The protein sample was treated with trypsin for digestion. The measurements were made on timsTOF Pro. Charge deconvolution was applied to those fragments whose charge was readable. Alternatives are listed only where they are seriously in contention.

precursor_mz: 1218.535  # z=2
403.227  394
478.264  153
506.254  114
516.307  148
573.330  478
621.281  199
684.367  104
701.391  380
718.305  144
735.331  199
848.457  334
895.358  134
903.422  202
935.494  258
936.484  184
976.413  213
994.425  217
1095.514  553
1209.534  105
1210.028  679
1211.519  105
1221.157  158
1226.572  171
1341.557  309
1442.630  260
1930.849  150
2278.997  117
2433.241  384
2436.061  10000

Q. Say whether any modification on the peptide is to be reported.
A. Yes, the following: carbamidomethylation on C8 and carbamidomethylation on C13.

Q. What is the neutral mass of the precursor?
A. Applying (m/z − 1.00728) × 2 yields 2435.055 Da.

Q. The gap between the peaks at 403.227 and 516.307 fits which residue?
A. The residue matching the gap of 113.080 is leucine or isoleucine (L/I), residue mass 113.084.

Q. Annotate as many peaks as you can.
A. y_3 (403.227); y_4 (516.307); y_5 (573.330); y_6 (701.391); y_7 (848.457); y_8 (935.494); y_9 (1095.514); y_10 (1226.572); y_12 (1442.630); b_5 (506.254); b_6 (621.281); b_7 (735.331); b_8 (895.358); b_9 (994.425); b_12 (1341.557); y_6-NH3 (684.367); b_7-NH3 (718.305); b_9-H2O (976.413); a_5 (478.264); parent-H2O 2+ (1209.534); parent-NH3 2+ (1210.028); parent (2436.061)

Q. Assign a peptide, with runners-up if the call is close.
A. ASSFLDNC(cam)VTDMC(cam)SFQGLQQK
Probability: 99%